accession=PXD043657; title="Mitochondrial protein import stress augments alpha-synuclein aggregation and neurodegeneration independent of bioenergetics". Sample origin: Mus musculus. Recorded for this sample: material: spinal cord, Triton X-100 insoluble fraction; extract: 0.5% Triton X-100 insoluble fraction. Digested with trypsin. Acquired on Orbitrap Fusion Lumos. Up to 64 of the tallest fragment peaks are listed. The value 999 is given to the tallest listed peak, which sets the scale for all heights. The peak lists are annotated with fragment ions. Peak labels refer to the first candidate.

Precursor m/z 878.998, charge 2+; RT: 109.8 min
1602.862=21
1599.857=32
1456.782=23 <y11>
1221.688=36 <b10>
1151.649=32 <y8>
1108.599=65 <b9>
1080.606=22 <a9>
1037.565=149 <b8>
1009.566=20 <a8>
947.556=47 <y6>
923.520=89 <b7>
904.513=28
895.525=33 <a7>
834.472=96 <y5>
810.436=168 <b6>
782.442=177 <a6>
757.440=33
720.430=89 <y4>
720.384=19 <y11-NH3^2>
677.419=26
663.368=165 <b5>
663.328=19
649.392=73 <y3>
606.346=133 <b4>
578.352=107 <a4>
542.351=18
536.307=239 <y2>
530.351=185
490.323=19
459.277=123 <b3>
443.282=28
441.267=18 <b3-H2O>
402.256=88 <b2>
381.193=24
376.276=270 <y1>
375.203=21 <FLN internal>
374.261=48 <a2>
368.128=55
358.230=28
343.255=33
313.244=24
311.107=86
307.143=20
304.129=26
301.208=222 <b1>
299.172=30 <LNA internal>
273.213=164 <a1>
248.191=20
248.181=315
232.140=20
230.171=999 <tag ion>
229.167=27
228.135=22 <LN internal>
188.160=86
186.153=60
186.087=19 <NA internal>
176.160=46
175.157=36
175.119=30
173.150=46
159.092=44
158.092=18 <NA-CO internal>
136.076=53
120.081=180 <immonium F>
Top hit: (tmt)-ATGFGFLNALC(cam)K(tmt)
Probability: 0.99
Modified residues: a TMT 6/10/11-plex tag on the N-terminus, carbamidomethylation on C11 and a TMT 6/10/11-plex tag on K12
Explained intensity: 73%
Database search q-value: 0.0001
Source protein: Synaptic vesicle glycoprotein 2C (Sv2c, Q69ZS6)
Location: 668-679
Species: Mus musculus